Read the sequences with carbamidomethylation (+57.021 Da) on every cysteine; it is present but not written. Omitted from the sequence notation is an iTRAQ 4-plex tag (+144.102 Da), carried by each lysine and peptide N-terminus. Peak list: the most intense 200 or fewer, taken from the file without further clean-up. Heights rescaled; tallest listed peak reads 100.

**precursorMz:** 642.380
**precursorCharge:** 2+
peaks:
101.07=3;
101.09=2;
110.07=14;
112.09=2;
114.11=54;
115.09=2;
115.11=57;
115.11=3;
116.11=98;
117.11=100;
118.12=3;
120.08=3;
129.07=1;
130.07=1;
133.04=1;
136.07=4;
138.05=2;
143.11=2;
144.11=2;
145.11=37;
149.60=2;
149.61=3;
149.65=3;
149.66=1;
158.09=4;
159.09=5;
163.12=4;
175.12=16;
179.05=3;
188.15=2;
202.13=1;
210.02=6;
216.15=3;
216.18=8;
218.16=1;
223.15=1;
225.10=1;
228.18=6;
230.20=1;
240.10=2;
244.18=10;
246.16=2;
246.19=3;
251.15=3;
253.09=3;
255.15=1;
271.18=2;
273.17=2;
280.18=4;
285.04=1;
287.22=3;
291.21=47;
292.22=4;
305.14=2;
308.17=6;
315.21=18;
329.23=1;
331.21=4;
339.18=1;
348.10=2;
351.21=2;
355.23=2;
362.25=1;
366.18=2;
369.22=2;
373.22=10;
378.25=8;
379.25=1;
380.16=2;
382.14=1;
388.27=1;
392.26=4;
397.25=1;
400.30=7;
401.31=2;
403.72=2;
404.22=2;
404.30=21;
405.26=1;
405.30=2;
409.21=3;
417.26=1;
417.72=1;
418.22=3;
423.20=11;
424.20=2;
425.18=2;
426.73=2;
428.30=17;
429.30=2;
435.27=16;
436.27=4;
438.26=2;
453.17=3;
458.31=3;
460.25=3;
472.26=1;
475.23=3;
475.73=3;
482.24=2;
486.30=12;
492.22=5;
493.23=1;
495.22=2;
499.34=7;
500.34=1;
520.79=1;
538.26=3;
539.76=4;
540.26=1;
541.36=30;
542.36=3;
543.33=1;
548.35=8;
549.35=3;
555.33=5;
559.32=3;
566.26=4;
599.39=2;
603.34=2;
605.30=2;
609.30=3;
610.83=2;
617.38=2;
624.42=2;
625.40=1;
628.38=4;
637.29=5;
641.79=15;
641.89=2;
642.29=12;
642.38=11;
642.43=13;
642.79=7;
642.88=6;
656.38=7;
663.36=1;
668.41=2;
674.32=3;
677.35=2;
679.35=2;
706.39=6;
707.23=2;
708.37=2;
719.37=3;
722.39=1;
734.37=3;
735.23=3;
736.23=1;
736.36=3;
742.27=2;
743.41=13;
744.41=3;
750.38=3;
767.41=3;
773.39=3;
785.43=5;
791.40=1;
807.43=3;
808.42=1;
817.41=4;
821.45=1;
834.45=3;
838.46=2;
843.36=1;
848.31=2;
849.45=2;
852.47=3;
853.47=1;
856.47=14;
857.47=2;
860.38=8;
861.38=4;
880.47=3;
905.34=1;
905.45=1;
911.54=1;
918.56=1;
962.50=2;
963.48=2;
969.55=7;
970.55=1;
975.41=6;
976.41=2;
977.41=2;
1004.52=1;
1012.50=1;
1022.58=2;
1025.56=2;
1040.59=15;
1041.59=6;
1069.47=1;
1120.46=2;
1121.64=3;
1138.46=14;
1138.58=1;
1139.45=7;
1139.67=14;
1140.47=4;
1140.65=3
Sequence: VALAEDHLK (99%)
Calculated mass: 1282.7489 Da
Explained intensity: 58%
Protein's organism: Mus musculus
Order not fixed by the main ion series: none
Annotation:
imm. H	110.07
reporter	114.11
reporter	115.11
reporter	115.11
reporter	116.11
reporter	117.11
reporter M+1	118.12
whole tag	145.11
a1	216.18
internal HL-28	223.15
internal DH-28	225.10
b1	244.18
internal HL	251.15
internal DH	253.09
a2	287.22
y1	291.21
y1 M+1	292.22
b2	315.21
internal DHL	366.18
internal EDH	382.14
a3	400.30
a3 M+1	401.31
y2	404.30
y2 M+1	405.30
b3	428.30
b3 M+1	429.30
internal AEDH	453.17
internal EDHL	495.22
b4	499.34
b4 M+1	500.34
y8^2	520.79
y3	541.36
y3 M+1	542.36
b5	628.38
p^2	642.38
p^2 M+1	642.88
y4	656.38
b6	743.41
b6 M+1	744.41
y5-18	767.41
y5	785.43
y6-18	838.46
a7	852.47
a7 M+1	853.47
y6	856.47
y6 M+1	857.47
b7	880.47
y7	969.55
y7 M+1	970.55
y8-18	1022.58
y8	1040.59
y8 M+1	1041.59

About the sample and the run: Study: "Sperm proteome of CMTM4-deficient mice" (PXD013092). The analysed material came from Mus musculus. Digestion: trypsin. The instrument in this experiment was Q Exactive.